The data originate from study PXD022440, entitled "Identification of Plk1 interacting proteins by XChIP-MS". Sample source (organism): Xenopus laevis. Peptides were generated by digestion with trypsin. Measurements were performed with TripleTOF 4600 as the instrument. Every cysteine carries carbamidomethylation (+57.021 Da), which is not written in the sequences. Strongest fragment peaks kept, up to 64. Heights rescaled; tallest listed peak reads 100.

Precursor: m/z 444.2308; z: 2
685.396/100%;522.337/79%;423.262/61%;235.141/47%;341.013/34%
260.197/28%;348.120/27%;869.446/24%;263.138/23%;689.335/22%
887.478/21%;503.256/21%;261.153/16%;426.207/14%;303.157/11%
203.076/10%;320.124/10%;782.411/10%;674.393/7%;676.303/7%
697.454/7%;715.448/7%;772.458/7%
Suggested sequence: DSYVYLK
Estimated probability: 99%
Calculated mass: 886.4436 Da; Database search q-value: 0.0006; Measured neutral mass: 886.447 Da
Fragment annotation: 260.20 -> y2, 263.14 -> internal YV, 348.12 -> b3-18, 423.26 -> y3, 522.34 -> y4, 685.40 -> y5